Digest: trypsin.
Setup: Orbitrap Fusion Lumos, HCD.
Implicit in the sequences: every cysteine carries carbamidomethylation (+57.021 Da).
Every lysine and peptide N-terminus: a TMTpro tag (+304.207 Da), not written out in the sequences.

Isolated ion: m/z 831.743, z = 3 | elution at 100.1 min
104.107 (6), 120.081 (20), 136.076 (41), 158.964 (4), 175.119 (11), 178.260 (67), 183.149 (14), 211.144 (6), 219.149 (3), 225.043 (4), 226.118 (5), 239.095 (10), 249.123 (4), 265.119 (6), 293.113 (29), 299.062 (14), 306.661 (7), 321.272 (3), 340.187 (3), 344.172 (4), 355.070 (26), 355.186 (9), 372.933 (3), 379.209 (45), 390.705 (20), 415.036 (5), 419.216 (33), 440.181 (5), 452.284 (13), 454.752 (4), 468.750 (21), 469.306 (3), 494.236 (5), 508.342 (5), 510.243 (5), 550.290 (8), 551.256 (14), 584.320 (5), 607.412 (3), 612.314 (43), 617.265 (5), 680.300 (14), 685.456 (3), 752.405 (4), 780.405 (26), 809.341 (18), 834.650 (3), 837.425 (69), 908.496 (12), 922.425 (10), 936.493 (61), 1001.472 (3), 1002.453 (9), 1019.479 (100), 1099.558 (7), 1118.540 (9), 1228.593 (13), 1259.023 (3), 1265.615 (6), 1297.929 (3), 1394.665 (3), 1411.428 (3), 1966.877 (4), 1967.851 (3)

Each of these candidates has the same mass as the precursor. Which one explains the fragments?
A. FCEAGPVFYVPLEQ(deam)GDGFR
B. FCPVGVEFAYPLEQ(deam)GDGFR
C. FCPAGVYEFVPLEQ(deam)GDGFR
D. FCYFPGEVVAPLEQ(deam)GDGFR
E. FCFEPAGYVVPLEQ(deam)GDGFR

C fits best. Matched b and y ions: 12 for A, 11 for B, 19 for C, 11 for D and 12 for E.

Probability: 99%
Peaks accounted for: 120.081 is imm. F; 136.076 is imm. Y; 175.119 is y1; 183.149 is internal PL-CO; 211.144 is internal PL; 226.118 is internal PAG; 265.119 is internal YE-CO; 293.113 is internal YE; 340.187 is internal PLE; 379.209 is y3; 440.181 is internal YEF; 452.284 is b1; 494.236 is y4; 510.243 is y9++; 551.256 is y5; 584.320 is a2; 612.314 is b2; 680.300 is y6; 752.405 is a4; 780.405 is b4; 809.341 is y7; 837.425 is b5; 908.496 is a6; 922.425 is y8; 936.493 is b6; 1001.472 is y9-H2O; 1002.453 is y9-NH3; 1019.479 is y9; 1099.558 is b7; 1118.540 is y10; 1228.593 is b8; 1265.615 is y11; 1394.665 is y12